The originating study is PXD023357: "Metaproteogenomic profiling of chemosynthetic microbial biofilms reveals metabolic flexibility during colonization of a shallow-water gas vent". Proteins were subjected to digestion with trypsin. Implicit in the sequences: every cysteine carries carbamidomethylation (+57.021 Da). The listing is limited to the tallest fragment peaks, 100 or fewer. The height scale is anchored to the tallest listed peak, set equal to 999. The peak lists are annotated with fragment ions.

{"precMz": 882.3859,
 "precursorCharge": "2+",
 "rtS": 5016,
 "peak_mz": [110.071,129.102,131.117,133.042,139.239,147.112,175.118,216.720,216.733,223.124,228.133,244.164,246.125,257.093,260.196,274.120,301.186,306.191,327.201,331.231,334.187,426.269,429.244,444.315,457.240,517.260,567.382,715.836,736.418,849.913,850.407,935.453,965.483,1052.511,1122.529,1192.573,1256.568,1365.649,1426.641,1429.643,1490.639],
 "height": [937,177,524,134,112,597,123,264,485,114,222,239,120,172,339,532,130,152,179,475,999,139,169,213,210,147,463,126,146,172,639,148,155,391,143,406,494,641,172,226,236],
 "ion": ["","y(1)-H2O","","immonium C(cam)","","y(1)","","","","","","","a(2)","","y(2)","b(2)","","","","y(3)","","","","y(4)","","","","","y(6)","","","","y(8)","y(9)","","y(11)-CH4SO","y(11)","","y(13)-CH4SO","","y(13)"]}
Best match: ICSM(ox)GM(ox)SNDYELAIK (99%)
Modifications: oxidation on M4 and oxidation on M6 | Calculated monoisotopic mass: 1762.7576 Da | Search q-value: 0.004 | Observed mass: 1762.757 Da | Order not shown by the fragments: I1-C2, S3-M4, G5-M6, N8-D9, Y10-E11